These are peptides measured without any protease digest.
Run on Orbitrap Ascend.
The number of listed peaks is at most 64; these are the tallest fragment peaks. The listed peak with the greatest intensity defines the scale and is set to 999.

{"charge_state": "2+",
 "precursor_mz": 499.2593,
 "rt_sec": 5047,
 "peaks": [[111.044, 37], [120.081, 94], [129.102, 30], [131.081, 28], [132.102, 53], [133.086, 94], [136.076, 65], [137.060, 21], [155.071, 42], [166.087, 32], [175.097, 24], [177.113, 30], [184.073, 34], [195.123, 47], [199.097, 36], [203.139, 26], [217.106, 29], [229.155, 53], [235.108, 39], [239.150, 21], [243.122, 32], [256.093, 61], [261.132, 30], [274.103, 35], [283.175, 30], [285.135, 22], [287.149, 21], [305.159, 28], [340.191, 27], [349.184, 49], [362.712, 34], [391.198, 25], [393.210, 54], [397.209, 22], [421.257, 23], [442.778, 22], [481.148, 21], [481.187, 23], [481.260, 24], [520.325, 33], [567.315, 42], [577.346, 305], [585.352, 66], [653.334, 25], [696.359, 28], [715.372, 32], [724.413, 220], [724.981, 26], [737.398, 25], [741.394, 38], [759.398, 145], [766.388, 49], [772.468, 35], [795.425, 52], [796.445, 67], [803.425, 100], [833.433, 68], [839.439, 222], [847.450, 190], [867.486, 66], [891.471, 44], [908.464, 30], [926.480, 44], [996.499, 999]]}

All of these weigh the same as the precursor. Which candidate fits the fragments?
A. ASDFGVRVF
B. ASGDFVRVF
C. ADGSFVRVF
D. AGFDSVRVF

The answer is A, ASDFGVRVF. b and y ions matched to peaks: 9 for A, 5 for B, 4 for C and 4 for D.

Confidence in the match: confident
Peak labels: 166.09 y1+ | 421.26 y3+ | 520.33 y4+ | 577.35 y5+ | 724.41 y6+ | 362.71 y6++ | 839.44 y7+ | 926.48 y8+ | 274.10 b3+ | 908.46 y8-H2O+ | 256.09 b3-H2O+ | 131.08 a2+ | 120.08 immonium F